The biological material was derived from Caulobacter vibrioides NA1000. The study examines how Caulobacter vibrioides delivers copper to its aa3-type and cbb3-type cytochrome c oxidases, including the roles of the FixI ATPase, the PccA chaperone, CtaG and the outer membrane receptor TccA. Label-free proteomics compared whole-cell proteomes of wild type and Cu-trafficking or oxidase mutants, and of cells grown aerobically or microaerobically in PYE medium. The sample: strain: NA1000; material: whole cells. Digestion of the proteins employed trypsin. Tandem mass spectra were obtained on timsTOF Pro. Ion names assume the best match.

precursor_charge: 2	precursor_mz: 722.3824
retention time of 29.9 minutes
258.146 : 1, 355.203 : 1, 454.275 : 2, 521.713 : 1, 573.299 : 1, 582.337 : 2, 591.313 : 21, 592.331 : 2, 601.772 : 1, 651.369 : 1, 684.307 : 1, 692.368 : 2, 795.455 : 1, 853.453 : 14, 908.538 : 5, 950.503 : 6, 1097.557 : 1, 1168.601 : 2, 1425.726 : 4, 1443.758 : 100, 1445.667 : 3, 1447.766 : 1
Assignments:
mz,ion
258.146,y(2)-H2O
355.203,b(3)
454.275,b(4)
573.299,y(5)-H2O
582.337,b(5)
591.313,y(5)
853.453,b(8)
950.503,b(9)
1097.557,b(10)
1168.601,b(11)
1443.758,p
Call: RPTVQVGDPFAEK, 0.99
Modifications: none
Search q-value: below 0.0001
Species: Caulobacter vibrioides
Precursor neutral mass: 1442.750 Da